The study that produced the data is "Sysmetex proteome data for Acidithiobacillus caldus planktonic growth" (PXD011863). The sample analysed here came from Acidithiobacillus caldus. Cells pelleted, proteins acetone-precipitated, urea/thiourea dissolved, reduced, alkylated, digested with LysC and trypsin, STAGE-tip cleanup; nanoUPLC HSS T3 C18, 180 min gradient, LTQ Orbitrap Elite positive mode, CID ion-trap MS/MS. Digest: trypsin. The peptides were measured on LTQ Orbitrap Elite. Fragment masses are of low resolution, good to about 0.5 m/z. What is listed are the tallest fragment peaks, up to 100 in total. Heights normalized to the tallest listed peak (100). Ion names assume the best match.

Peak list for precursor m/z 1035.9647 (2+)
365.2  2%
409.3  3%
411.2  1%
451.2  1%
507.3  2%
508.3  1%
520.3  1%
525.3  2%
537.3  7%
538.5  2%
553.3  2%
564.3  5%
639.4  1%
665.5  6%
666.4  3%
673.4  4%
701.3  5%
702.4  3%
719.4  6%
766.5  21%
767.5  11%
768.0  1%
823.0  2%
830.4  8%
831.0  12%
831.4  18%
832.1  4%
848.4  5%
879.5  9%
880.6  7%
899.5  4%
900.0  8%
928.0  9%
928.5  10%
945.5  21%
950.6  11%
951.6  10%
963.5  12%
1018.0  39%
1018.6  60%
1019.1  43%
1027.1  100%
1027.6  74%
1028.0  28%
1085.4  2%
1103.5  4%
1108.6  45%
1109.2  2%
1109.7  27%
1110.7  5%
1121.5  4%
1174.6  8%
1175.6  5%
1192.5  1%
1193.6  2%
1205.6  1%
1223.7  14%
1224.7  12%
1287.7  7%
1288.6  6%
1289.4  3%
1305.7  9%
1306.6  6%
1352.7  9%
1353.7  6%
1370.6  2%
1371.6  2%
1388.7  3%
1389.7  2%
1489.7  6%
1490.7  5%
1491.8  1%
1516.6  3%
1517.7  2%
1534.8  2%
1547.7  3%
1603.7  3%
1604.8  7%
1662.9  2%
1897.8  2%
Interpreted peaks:
y3 409.3
y4 537.3
y5 665.5
y6 766.5
y7 879.5
y8 950.6
y10 1108.6
y11 1223.7
y12 1352.7
y13 1489.7
y15 1603.7
y16^2 831.0
y17^2 899.5
y18^2 928.0
b6 525.3
b8 719.4
b9 848.4
b10 963.5
b12 1121.5
b14 1305.7
b16 1534.8
b17 1662.9
b6-H2O 507.3
b7-H2O 564.3
b8-H2O 701.3
b9-H2O 830.4
b10-H2O 945.5
b12-H2O 1103.5
b13-H2O 1174.6
b14-H2O 1287.7
b15-H2O 1388.7
b16-H2O 1516.6
p-H2O^2 1027.1
y4+i 538.5
y5+i 666.4
y6+i 767.5
y11+i 1224.7
b14-H2O+i 1288.6
b14+i 1306.6
y12+i 1353.7
y13+i 1490.7
Leading candidate: ESGHGGGHEDSAALTQQYAR (confidence 99%)
Mods: none; Formula: C84H127N29O33; Calculated mass: 2069.9151 Da; Mass error: -0.1 ppm; Explained intensity: 52%; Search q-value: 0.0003; From protein: 30S ribosomal protein S1 (BAE27_06585, A0A1E7YN56); Species: Acidithiobacillus caldus; Observed mass: 2069.915 Da